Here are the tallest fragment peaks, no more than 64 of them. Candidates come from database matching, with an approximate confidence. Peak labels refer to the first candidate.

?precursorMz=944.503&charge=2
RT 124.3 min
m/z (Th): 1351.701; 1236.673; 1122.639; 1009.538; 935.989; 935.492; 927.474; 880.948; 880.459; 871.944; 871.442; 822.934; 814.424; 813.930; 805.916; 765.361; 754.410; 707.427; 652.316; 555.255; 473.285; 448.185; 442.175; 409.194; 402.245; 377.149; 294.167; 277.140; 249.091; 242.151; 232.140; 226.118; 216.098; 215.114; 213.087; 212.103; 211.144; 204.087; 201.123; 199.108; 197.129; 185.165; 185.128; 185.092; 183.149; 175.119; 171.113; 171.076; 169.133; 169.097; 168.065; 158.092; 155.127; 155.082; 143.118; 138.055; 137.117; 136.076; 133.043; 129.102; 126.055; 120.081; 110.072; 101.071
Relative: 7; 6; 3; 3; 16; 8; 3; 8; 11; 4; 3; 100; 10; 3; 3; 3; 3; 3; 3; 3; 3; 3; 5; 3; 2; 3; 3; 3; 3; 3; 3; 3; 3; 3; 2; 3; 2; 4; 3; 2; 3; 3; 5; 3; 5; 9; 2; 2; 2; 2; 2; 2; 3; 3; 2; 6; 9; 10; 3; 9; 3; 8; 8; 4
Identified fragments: y1 at 175.119; y2 at 232.140; y4 at 402.245; y5 at 473.285; y9 at 1009.538; y10 at 1122.639; y11 at 1236.673; y12 at 1351.701; y13(2+) at 754.410; y14(2+) at 822.934; y15(2+) at 880.459; b5 at 652.316; y1-NH3 at 158.092; y2-NH3 at 215.114; y14-H2O(2+) at 813.930; y14-NH3(2+) at 814.424; y15-H2O(2+) at 871.442; y15-NH3(2+) at 871.944; b2-H2O at 226.118; parent-H2O(2+) at 935.492; parent-NH3(2+) at 935.989; int. GI-CO at 143.118; int. GI at 171.113; int. LA at 185.128; int. LAG at 242.151; int. HR at 294.167; int. DHR at 409.194; immonium H at 110.072; immonium F at 120.081
Candidate peptides:
1. KDHRDNLEFFLAGIGR, probability 99%
PTMs: none; Chemical formula: C84H130N26O24; Calculated monoisotopic mass: 1886.9751 Da; Explained intensity: 65%; Neutral mass: 1886.991 Da

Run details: Sampled organism(s): Homo sapiens. Recorded for this sample: material: breast tumour tissue (FFPE) spiked with super-SILAC mix. Digested with trypsin. Peptide fragmentation: HCD.